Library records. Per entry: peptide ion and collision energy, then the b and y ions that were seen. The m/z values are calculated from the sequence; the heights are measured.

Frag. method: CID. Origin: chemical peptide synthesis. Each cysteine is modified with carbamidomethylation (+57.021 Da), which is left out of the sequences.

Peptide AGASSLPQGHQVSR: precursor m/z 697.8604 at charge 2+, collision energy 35
```
262.151: 2 "y2"
361.219: 2 "y3"
406.212: 2 "y7(2+)"
454.738: 8 "y8(2+)"
487.251: 4 "b6"
489.278: 5 "y4"
511.281: 4 "y9(2+)"
554.797: 3 "y10(2+)"
598.313: 5 "y11(2+)"
626.337: 4 "y5"
633.831: 3 "y12(2+)"
662.342: 2 "y13(2+)"
683.358: 8 "y6"
811.417: 2 "y7"
906.443: 4 "b10"
908.470: 100 "y8"
1021.554: 5 "y9"
1034.501: 3 "b11"
1108.586: 3 "y10"
1133.570: 4 "b12"
1220.602: 1 "b13"
```

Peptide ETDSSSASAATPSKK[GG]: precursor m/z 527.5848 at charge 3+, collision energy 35
```
195.129: 2 "y2(2+)"
231.098: 2 "b2"
261.156: 5 "y1"
287.171: 40 "y4(2+)"
337.695: 25 "y5(2+)"
346.124: 3 "b3"
373.214: 11 "y6(2+)"
389.251: 4 "y2"
408.732: 4 "y7(2+)"
433.157: 5 "b4"
452.248: 20 "y8(2+)"
476.283: 8 "y3"
487.767: 28 "y9(2+)"
520.189: 6 "b5"
531.283: 4 "y10(2+)"
573.336: 100 "y4"
574.799: 91 "y11(2+)"
607.221: 10 "b6"
618.315: 24 "y12(2+)"
674.383: 25 "y5"
675.828: 23 "y13(2+)"
678.258: 3 "b7"
726.352: 4 "y14(2+)"
745.420: 11 "y6"
765.290: 2 "b8"
816.457: 2 "y7"
836.327: 3 "b9"
907.364: 8 "b10"
1008.412: 2 "b11"
```

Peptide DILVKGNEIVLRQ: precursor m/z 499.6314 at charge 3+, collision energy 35
```
229.118: 33 "b2"
258.169: 8 "y4(2+)"
303.178: 8 "y2"
314.711: 6 "y5(2+)"
342.202: 12 "b3"
416.262: 47 "y3"
435.240: 16 "b8(2+)"
441.271: 6 "b4"
464.764: 4 "y8(2+)"
515.330: 100 "y4"
528.812: 12 "y9(2+)"
541.316: 37 "b10(2+)"
569.366: 4 "b5"
578.346: 80 "y10(2+)"
597.858: 4 "b11(2+)"
626.387: 10 "b6"
628.414: 10 "y5"
634.888: 96 "y11(2+)"
675.909: 18 "b12(2+)"
869.473: 39 "b8"
871.500: 4 "y7"
982.557: 12 "b9"
```

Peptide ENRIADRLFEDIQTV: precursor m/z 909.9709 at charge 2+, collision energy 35
```
400.194: 2 "b3"
428.225: 1 "b7(2+)"
513.278: 1 "b4"
558.301: 3 "b9(2+)"
584.315: 2 "b5"
622.823: 8 "b10(2+)"
680.336: 100 "b11(2+)"
699.342: 40 "b6"
736.878: 3 "b12(2+)"
788.428: 3 "y13(2+)"
800.908: 9 "b13(2+)"
845.450: 40 "y14(2+)"
851.415: 15 "y7"
855.443: 2 "b7"
1120.600: 47 "y9"
1235.627: 2 "y10"
1306.664: 1 "y11"
1359.665: 2 "b11"
1419.748: 3 "y12"
```

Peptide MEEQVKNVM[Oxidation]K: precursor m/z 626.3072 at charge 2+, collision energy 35
```
261.090: 33 "b2"
294.148: 17 "y2"
367.715: 2 "y6(2+)"
373.181: 2 "b6(2+)"
390.133: 23 "b3"
393.217: 11 "y3"
431.744: 6 "y7(2+)"
479.737: 5 "b8(2+)"
496.266: 100 "y8(2+)"
507.260: 61 "y4"
518.192: 22 "b4"
553.254: 8 "b9(2+)"
560.787: 32 "y9(2+)"
617.260: 86 "b5"
635.354: 46 "y5"
734.423: 48 "y6"
745.355: 8 "b6"
859.398: 11 "b7"
862.482: 26 "y7"
958.466: 34 "b8"
991.524: 31 "y8"
1105.502: 30 "b9"
1120.567: 6 "y9"
```

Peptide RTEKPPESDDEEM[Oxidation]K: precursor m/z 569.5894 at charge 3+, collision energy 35
```
294.148: 4 "y2"
387.199: 1 "b3"
419.725: 4 "b7(2+)"
423.191: 1 "y3"
463.241: 1 "b8(2+)"
515.294: 8 "b4"
520.754: 5 "b9(2+)"
548.211: 100 "y9(2+)"
552.233: 11 "y4"
578.267: 6 "b10(2+)"
596.737: 6 "y10(2+)"
642.789: 3 "b11(2+)"
667.260: 2 "y5"
707.310: 19 "b12(2+)"
775.830: 1 "y13(2+)"
780.828: 4 "b13(2+)"
782.287: 1 "y6"
869.319: 2 "y7"
1095.415: 1 "y9"
```

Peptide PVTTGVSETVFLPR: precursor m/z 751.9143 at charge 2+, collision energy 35
```
272.172: 17 "y2"
298.176: 8 "b3"
385.256: 23 "y3"
399.224: 4 "b4"
456.245: 7 "b5"
524.295: 2 "y9(2+)"
532.324: 34 "y4"
555.314: 22 "b6"
631.393: 22 "y5"
642.346: 6 "b7"
653.854: 7 "y12(2+)"
703.388: 4 "y13(2+)"
732.440: 18 "y6"
771.388: 7 "b8"
861.483: 23 "y7"
872.436: 6 "b9"
948.515: 100 "y8"
971.504: 8 "b10"
1047.583: 21 "y9"
1104.605: 36 "y10"
1118.573: 14 "b11"
1205.652: 24 "y11"
1231.657: 17 "b12"
1306.700: 38 "y12"
1328.710: 2 "b13"
1405.769: 2 "y13"
```

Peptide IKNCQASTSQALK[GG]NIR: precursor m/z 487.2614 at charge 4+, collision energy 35
```
175.119: 3 "y1"
215.466: 1 "y4(3+)"
242.186: 4 "b2"
258.634: 1 "b4(2+)"
276.840: 2 "y6(3+)"
288.203: 4 "y2"
322.696: 10 "y4(2+)"
348.537: 1 "y8(3+)"
356.229: 3 "b3"
358.181: 7 "b6(2+)"
379.238: 9 "y5(2+)"
382.219: 2 "y9(3+)"
402.246: 13 "y3"
411.230: 3 "y10(3+)"
414.756: 10 "y6(2+)"
434.909: 2 "y11(3+)"
452.221: 3 "b8(2+)"
477.595: 17 "y12(3+)"
478.785: 100 "y7(2+)"
495.737: 3 "b9(2+)"
516.260: 5 "b4"
522.301: 10 "y8(2+)"
530.939: 6 "y13(3+)"
553.614: 3 "b14(3+)"
559.767: 5 "b10(2+)"
568.953: 15 "y14(3+)"
572.825: 21 "y9(2+)"
591.309: 4 "b15(3+)"
595.285: 9 "b11(2+)"
611.651: 61 "y15(3+)"
616.341: 38 "y10(2+)"
644.318: 23 "b5"
651.827: 21 "b12(2+)"
715.356: 4 "b6"
715.889: 2 "y12(2+)"
757.468: 5 "y5"
828.505: 4 "y6"
829.918: 3 "b14(2+)"
```

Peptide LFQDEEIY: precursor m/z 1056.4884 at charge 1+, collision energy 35
```
389.218: 2 "b3"
504.245: 5 "b4"
633.288: 8 "b5"
762.330: 46 "b6"
796.336: 4 "y6"
875.415: 100 "b7"
```

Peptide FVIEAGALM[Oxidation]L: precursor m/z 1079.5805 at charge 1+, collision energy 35
```
392.221: 5 "y3"
489.271: 2 "b4"
520.280: 9 "y5"
560.308: 3 "b5"
591.317: 26 "y6"
617.329: 2 "b6"
688.366: 52 "b7"
720.360: 16 "y7"
801.451: 86 "b8"
833.444: 23 "y8"
932.512: 2 "y9"
948.486: 100 "b9"
```

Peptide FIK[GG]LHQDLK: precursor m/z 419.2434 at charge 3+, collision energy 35
```
147.113: 1 "y1"
260.197: 24 "y2"
261.160: 9 "b2"
377.216: 3 "y6(2+)"
498.767: 100 "b7(2+)"
503.298: 3 "b3"
554.827: 8 "y8(2+)"
```

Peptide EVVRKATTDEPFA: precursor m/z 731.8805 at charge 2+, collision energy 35
```
229.118: 1 "b2"
237.123: 16 "y2"
328.187: 4 "b3"
334.176: 47 "y3"
342.214: 3 "b6(2+)"
443.261: 6 "b8(2+)"
463.219: 10 "y4"
484.288: 10 "b4"
490.240: 1 "y9(2+)"
500.775: 15 "b9(2+)"
565.296: 9 "b10(2+)"
568.291: 4 "y10(2+)"
578.246: 6 "y5"
612.383: 10 "b5"
613.822: 19 "b11(2+)"
617.825: 18 "y11(2+)"
667.359: 19 "y12(2+)"
679.293: 25 "y6"
683.420: 26 "b6"
687.357: 85 "b12(2+)"
780.341: 6 "y7"
784.468: 12 "b7"
851.378: 1 "y8"
885.515: 7 "b8"
979.473: 4 "y9"
1000.542: 69 "b9"
1129.585: 100 "b10"
1135.574: 3 "y10"
1234.643: 1 "y11"
```

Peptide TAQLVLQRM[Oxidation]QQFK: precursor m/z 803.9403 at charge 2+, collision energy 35
```
414.235: 33 "b4"
513.303: 33 "b5"
657.353: 67 "b11(2+)"
717.898: 67 "y11(2+)"
730.888: 33 "b12(2+)"
853.435: 67 "y6"
910.547: 67 "b8"
981.493: 67 "y7"
1057.582: 33 "b9"
1094.578: 100 "y8"
1185.641: 33 "b10"
1313.699: 67 "b11"
```